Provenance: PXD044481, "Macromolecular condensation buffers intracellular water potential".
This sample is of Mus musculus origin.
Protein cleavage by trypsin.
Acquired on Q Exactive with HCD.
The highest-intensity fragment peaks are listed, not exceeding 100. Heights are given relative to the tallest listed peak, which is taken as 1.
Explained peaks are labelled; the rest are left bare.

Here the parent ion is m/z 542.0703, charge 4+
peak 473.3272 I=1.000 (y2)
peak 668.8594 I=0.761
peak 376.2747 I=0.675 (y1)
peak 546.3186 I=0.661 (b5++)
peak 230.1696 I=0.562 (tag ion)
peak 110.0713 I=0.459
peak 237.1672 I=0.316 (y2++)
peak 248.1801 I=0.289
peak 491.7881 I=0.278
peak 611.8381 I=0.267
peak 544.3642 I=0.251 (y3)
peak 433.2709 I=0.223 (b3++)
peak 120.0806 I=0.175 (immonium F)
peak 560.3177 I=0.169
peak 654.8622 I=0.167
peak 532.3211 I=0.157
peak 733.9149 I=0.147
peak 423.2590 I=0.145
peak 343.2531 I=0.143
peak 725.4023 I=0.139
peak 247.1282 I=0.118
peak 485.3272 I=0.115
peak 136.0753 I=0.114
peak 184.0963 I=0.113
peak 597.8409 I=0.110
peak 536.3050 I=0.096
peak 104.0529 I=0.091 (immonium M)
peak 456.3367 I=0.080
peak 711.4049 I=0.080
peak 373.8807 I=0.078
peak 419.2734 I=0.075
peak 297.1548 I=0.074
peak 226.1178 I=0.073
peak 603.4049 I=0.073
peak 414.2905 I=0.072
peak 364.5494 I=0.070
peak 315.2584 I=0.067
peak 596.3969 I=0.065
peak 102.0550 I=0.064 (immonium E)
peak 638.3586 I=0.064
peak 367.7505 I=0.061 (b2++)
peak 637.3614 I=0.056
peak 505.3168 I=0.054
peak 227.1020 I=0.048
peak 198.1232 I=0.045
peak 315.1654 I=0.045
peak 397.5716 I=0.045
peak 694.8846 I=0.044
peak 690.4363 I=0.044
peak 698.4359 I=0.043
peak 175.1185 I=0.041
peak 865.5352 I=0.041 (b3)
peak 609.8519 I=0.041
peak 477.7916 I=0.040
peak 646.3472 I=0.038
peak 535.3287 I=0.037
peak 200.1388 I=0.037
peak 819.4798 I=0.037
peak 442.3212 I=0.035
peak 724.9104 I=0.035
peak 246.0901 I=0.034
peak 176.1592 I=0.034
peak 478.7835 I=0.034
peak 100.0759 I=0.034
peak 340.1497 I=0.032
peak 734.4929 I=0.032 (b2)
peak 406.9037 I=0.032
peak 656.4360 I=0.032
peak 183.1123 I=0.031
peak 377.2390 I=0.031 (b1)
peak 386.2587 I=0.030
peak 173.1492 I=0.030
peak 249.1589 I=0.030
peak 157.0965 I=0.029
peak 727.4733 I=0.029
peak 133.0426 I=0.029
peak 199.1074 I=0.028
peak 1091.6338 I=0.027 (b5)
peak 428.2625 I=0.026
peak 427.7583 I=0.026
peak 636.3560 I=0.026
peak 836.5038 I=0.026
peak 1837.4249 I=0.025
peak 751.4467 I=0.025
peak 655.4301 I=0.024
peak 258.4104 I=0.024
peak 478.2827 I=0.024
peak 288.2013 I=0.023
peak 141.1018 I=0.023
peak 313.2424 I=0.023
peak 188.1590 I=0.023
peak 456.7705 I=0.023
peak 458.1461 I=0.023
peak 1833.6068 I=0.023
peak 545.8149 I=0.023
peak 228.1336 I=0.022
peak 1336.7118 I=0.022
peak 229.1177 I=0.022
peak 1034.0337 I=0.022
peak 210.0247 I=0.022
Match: (+229.16)-FK(+229.16)MPEM(+15.99)NIRAPK(+229.16)
P(correct): 98%
Modifications: a TMT 6/10/11-plex tag on the N-terminus, a TMT 6/10/11-plex tag on K2, oxidation on M6 and a TMT 6/10/11-plex tag on K12
Molecular formula: C89[13C]12H168N21[15N]3O23S2
Matched intensity: 40%
Cleavages seen: 7 of 11
Protein's organism: Mus musculus
Measured neutral mass: 2164.252 Da
Order taken from the database: P4-E5, M6-R9